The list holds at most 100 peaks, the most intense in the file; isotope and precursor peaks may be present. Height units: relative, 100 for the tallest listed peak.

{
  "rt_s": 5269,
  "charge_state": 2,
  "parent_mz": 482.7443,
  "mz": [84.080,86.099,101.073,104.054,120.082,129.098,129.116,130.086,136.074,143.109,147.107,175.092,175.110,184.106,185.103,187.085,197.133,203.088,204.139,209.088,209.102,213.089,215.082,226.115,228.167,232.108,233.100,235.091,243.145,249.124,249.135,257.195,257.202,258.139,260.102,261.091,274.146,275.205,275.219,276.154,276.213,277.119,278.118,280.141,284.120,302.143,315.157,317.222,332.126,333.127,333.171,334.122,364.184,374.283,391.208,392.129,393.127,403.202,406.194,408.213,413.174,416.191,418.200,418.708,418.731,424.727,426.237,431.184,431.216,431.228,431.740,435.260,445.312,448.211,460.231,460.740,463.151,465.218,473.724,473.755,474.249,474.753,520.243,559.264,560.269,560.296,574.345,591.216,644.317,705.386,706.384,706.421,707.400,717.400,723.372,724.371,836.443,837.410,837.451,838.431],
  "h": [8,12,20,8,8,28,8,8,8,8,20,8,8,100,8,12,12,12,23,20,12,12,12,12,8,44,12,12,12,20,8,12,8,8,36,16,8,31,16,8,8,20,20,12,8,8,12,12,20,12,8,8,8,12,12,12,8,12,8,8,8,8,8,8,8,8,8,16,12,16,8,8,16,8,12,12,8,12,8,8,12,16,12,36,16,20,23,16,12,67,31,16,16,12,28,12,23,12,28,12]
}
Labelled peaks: Imm-K-NH3 84.080, a1 101.073, Imm-M 104.054, y1-H2O 129.098, y1-NH3 130.086, y1 147.107, a2 232.108, y2-H2O 257.195, b2 260.102, y2 275.205, y2 M+1 276.213, int. MEA 332.126, y3 374.283, int. MME 392.129, y7++ 418.731, y4 445.312, precursor-H2O++ 473.755, precursor-NH3++ 474.249, y5 574.345, b5 591.216, y6 705.386, y6 M+1 706.384, y7 836.443
Sequence: (cam)-AMMEAVKK
Confidence: high, 85%
Mods: carbamidomethylation on the N-terminus
Theoretical neutral mass: 963.4882 Da
Mass error: -14.6 ppm
Backbone bonds with an ion: 7 of 7
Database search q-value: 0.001
Protein match: Putative peptidyl-prolyl cis-trans isomerase HP_0175 (HP_0175, P56112)
Protein positions: 108-115
Organism: Helicobacter pylori
Residues the ladder does not order: none

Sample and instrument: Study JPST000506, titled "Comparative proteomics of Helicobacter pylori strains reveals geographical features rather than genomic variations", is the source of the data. The sample: organism: Helicobacter pylori. The peptides result from digestion with trypsin.